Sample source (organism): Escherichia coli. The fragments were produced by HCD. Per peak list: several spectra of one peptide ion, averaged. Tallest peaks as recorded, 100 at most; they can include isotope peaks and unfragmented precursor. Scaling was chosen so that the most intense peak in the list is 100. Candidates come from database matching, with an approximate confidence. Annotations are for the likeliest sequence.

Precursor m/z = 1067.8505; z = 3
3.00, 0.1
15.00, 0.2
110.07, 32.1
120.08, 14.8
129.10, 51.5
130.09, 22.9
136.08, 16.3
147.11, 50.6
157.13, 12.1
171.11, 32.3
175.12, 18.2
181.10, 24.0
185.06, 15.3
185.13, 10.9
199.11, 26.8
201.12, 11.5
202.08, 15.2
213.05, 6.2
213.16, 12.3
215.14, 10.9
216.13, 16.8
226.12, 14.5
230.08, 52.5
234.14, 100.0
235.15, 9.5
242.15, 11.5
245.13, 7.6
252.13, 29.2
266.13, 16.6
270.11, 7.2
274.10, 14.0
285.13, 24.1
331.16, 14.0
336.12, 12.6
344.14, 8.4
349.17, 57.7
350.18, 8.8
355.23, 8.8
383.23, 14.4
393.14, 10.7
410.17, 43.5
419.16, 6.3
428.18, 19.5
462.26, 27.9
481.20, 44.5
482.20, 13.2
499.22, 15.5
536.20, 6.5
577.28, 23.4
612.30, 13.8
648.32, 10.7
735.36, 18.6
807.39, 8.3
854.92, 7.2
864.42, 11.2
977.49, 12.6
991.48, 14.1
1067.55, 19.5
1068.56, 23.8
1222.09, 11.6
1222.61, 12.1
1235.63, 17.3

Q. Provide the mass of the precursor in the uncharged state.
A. 3200.530 Da, obtained as 3 × (m/z − 1.00728).

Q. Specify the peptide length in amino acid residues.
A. The peptide has 28 residues.

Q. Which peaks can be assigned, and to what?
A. 147.11 (y1 +K), 234.14 (y2 +S), 349.17 (y3 +D), 462.26 (y4 +I), 577.28 (y5 +D), 648.32 (y6 +A), 735.36 (y7 +S), 977.49 (y9 +LE), 1235.63 (y11 +L(+31.99)L), 1222.09 (y21^2+), 230.08 (b2 +DN), 428.18 (b4 +PT), 499.22 (b5 +A), 612.30 (b6 +L), 129.10 (y1-H2O), 130.09 (y1-NH3), 216.13 (y2-H2O), 331.16 (y3-H2O), 213.05 (b2-NH3), 410.17 (b4-H2O), 481.20 (b5-H2O), 482.20 (b5-NH3), 202.08 (a2), 157.13 (internal-AL-CO), 171.11 (internal-PT-CO), 181.10 (internal-PT-H2O), 185.13 (internal-AL), 199.11 (internal-PT), 242.15 (internal-QL), 266.13 (internal-HQ), 274.10 (internal-SAD), 285.13 (internal-FH), 344.14 (internal-DID), 383.23 (internal-PTAL), 110.07 (imm. H), 120.08 (imm. F), 235.15 (y2 isotope), 350.18 (y3 isotope), 1222.61 (y21^2+ isotope)

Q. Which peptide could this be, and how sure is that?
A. {"DNPTALFHQLC(+57.02)EDRPATL(+31.99)LLESADIDSK": "99%"}

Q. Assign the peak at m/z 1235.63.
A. The ion at m/z 1235.63 is y11, corresponding to the last 11 residues (LLLESADIDSK), charge 1+.

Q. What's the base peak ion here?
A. At m/z 234.14 the ion is y2, which denotes the last 2 residues (SK), charge 1+.